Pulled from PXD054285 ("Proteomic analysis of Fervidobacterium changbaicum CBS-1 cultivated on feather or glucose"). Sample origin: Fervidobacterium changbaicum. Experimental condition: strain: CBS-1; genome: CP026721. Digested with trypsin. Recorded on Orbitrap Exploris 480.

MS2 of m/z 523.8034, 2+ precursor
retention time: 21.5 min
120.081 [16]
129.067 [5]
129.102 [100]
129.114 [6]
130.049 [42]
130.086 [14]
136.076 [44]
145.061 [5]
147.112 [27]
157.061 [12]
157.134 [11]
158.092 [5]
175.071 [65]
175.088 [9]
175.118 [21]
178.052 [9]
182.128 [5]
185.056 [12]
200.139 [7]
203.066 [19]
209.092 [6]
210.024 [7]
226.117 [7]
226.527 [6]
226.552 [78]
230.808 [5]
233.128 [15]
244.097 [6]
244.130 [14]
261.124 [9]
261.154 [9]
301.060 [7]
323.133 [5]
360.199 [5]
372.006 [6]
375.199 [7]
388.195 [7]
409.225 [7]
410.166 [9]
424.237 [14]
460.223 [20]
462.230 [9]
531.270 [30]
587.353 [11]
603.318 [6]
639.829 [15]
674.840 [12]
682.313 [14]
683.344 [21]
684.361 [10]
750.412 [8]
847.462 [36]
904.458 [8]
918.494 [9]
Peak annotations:
imm. R 129.114
imm. Y 136.076
y1-17 158.092
y1 175.118
b2-18 182.128
b2 200.139
y7(2+) 424.237
y5 587.353
y6 750.412
y7 847.462
y8 918.494
Potential peptides:
1. KAPYTTPIR (0.99)
Modified residues: none
Formula: C48H79N13O13
Monoisotopic mass: 1045.5920 Da
Mass error: +0.2 ppm
Precursor neutral mass: 1045.592 Da